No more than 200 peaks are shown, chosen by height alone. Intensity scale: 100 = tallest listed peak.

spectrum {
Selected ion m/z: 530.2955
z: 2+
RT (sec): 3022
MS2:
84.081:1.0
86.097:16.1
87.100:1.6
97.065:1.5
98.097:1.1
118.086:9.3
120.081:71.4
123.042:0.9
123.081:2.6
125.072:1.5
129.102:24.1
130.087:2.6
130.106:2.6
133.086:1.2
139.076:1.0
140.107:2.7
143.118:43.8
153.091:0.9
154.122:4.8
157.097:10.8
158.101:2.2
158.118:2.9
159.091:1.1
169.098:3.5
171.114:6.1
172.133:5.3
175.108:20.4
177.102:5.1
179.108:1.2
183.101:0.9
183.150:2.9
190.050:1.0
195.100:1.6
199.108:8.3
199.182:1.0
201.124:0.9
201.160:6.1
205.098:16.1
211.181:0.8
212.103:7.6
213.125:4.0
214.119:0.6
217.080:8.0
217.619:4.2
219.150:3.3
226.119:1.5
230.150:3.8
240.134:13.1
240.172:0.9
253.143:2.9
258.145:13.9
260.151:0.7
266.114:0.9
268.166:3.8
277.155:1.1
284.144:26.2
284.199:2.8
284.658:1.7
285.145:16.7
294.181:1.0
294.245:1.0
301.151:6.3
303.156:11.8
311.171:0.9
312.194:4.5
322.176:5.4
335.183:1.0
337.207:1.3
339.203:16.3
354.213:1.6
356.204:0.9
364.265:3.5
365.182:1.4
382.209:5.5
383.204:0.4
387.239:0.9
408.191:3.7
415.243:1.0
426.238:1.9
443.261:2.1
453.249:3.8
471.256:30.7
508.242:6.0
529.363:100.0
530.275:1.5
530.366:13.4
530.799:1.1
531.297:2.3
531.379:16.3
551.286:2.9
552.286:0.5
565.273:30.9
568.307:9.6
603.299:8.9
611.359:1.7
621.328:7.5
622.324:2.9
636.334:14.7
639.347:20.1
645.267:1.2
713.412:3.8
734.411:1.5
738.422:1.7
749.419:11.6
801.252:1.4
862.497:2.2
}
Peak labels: {"118.09": "y1 +V", "175.11": "y2 +G", "322.18": "y3 +F", "171.11": "b1 +[+57.0215]-L", "258.15": "b2 +S", "471.26": "b4 +VN", "568.31": "b5 +P", "639.35": "b6 +A", "738.42": "b7 +V", "157.10": "y2-H2O", "240.13": "b2-H2O", "339.20": "b3-H2O", "453.25": "b4-H2O", "551.29": "b5-NH3", "622.32": "b6-NH3", "143.12": "a1", "230.15": "a2", "443.26": "a4", "169.10": "PA internal", "177.10": "FG-CO internal", "205.10": "FG internal", "212.10": "NP internal", "214.12": "VN internal", "268.17": "PAV internal", "301.15": "SVN internal", "311.17": "VNP internal", "382.21": "VNPA internal", "86.10": "imm. L/I", "120.08": "imm. F", "87.10": "imm. L/I isotope", "158.10": "y2-H2O isotope", "552.29": "b5-NH3 isotope"}
Suggested sequence: [+57.0215]-LSVNPAVFGV (0.90)
Modifications: carbamidomethylation on the N-terminus
Chemical formula: C49H78N12O14
Theoretical neutral mass: 1058.5760 Da
Bonds covered: 8 of 9
Protein: von Willebrand factor A domain-containing protein 5A (Vwa5a, Q99KC8)
Residues: 784-793
Order taken from the database: V3-N4

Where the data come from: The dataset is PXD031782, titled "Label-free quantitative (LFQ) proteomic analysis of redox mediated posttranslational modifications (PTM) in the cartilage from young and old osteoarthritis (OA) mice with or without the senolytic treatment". Sample species: Mus musculus. Sample details: strain: C57BL/6; material: knee joint cartilage; health: osteoarthritis (anterior cruciate ligament transection). The digest was prepared with trypsin. Data acquired on Q Exactive HF.